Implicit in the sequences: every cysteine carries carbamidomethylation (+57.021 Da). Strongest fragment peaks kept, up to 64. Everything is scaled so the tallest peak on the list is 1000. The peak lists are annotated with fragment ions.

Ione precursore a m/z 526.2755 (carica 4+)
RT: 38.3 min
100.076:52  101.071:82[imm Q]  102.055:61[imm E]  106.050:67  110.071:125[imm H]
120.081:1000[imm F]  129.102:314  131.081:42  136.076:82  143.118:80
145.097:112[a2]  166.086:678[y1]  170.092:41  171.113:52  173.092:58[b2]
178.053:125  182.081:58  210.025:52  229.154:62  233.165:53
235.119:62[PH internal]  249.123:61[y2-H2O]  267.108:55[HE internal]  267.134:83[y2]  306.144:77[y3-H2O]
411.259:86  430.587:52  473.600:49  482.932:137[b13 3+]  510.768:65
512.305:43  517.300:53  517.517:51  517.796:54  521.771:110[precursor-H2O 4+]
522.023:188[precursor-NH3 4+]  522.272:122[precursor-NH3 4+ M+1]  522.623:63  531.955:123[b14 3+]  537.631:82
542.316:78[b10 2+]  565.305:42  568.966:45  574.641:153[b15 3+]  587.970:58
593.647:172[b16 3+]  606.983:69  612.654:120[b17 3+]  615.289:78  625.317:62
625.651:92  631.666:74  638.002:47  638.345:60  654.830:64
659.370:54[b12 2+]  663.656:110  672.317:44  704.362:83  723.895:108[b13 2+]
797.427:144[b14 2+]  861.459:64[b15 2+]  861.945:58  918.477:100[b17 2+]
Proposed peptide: ATKAREGKLQPHEFQGGTF, probability 99%
Formula: C93H144N28O28
Calculated monoisotopic mass: 2101.0705 Da
Matched intensity: 61%
From protein: Dihydrolipoyllysine-residue acetyltransferase component of pyruvate dehydrogenase complex, mitochondrial (DLAT, P10515)
Residues: 545-563
Precursor neutral mass: 2101.073 Da
Residues whose order the peaks leave open: A1-T2, K3-Q10, P11-H12

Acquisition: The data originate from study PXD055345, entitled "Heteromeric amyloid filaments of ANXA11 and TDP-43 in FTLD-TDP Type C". The sample was taken from Homo sapiens. Recorded for this sample: material: prefrontal cortex, sarkosyl-insoluble filament extract; clinical group: FTLD-TDP type C; extract: sarkosyl-insoluble, chymotrypsin digest; fraction: 3. Protease: chymotrypsin. The instrument in this experiment was Q Exactive Plus; ions were fragmented by HCD.